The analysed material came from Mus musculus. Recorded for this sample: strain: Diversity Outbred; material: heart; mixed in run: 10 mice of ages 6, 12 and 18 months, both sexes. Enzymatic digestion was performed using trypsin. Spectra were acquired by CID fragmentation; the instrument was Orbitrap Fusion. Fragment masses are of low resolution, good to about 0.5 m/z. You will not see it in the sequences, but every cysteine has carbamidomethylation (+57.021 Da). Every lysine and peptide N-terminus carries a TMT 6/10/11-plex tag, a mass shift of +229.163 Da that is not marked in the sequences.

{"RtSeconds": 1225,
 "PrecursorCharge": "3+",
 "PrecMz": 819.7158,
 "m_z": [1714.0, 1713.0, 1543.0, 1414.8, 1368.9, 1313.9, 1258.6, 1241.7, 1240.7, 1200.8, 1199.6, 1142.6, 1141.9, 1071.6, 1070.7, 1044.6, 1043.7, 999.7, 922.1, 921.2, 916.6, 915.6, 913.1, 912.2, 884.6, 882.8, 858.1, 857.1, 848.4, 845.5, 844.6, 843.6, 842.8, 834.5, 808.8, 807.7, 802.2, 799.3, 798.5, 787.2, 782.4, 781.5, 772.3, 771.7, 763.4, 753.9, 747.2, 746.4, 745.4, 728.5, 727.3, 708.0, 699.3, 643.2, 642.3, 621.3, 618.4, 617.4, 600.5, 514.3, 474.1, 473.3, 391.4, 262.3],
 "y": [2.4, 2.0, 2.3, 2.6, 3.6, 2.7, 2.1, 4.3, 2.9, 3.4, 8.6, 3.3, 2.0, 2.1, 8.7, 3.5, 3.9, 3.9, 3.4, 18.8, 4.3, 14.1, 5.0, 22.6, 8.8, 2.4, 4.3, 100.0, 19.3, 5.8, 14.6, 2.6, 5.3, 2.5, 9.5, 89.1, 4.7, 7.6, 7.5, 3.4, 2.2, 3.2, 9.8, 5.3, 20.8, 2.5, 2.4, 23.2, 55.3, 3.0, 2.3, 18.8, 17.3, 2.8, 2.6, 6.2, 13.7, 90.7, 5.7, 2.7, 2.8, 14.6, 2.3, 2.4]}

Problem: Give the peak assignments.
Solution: 262.3 = y2 +SR; 391.4 = y3 +E; 617.4 = y5 +PE; 745.4 = y6 +Q; 844.6 = y7 +V; 915.6 = y8 +A; 1043.7 = y9 +Q; 1258.6 = y11 +NT; 473.3 = b3 +DGA; 884.6 = b7; 999.7 = b8 +D; 1070.7 = b9 +A; 1199.6 = b10 +E; 1414.8 = b12 +NT; 708.0 = b12++; 1543.0 = b13 +Q; 772.3 = b13++; 807.7 = b14++ +A; 1713.0 = b15 +V; 857.1 = b15++; 921.2 = b16++ +Q; 1240.7 = y11-H2O; 1241.7 = y11-NH3; 798.5 = b14-H2O++; 912.2 = b16-H2O++; 474.1 = b3 iso1; 618.4 = y5 iso1; 746.4 = y6 iso1; 845.5 = y7 iso1; 916.6 = y8 iso1; 1071.6 = b9 iso1; 1200.8 = b10 iso1; 1714.0 = b15 iso1

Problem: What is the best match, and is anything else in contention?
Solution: DGAPEGQDAENTQAVQPEESR [99%]

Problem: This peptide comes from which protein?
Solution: ATP-binding cassette sub-family C member 4 (Abcc4, E9Q236), residues 671 to 691.

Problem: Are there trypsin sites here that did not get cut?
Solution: No, none.